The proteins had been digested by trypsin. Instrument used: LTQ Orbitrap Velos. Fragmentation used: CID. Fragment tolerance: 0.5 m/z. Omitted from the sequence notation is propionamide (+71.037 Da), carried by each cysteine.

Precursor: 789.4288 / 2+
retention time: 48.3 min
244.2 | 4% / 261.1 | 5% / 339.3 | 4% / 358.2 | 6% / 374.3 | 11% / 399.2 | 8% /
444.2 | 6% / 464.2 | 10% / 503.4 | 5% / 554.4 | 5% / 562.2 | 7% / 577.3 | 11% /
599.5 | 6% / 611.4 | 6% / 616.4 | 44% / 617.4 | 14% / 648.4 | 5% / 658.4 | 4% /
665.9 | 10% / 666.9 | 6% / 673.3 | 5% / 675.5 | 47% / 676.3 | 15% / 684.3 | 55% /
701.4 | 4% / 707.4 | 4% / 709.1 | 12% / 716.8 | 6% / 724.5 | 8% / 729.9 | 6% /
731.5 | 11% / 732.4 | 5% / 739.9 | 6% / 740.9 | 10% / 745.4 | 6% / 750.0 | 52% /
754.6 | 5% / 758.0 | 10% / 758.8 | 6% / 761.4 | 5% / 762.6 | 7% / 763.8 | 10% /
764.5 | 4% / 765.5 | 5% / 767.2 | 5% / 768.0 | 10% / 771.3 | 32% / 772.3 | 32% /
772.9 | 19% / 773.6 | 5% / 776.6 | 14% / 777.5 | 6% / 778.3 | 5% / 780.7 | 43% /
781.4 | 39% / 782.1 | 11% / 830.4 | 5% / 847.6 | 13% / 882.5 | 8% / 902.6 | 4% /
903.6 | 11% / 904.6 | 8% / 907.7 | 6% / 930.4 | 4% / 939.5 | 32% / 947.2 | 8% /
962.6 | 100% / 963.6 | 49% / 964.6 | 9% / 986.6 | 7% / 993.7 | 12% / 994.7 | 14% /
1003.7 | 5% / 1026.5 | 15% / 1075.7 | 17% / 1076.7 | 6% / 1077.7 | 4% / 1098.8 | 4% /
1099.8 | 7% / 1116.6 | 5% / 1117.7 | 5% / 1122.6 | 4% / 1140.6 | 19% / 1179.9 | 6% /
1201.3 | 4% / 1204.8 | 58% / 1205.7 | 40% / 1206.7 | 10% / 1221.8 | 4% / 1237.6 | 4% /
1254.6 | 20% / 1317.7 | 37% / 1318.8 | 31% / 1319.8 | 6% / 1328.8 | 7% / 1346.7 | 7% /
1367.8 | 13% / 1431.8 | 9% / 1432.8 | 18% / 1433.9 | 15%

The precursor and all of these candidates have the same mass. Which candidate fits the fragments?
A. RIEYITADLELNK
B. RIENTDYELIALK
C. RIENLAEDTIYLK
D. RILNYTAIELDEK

Candidate A, RIEYITADLELNK.

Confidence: very high
What each peak is: 244.2 -> y2-NH3; 261.1 -> y2; 374.3 -> y3; 399.2 -> b3; 503.4 -> y4; 562.2 -> b4; 616.4 -> y5; 617.4 -> y5 isotope; 658.4 -> b5-NH3; 675.5 -> b5; 676.3 -> b5 isotope; 731.5 -> y6; 732.4 -> y6 isotope; 776.6 -> b6; 777.5 -> b6 isotope; 780.7 -> prec-H2O^2; 830.4 -> b7-NH3; 847.6 -> b7; 903.6 -> y8; 904.6 -> y8 isotope; 962.6 -> b8; 963.6 -> b8 isotope; 1075.7 -> b9; 1076.7 -> b9 isotope; 1204.8 -> b10; 1205.7 -> b10 isotope; 1317.7 -> b11; 1318.8 -> b11 isotope; 1431.8 -> b12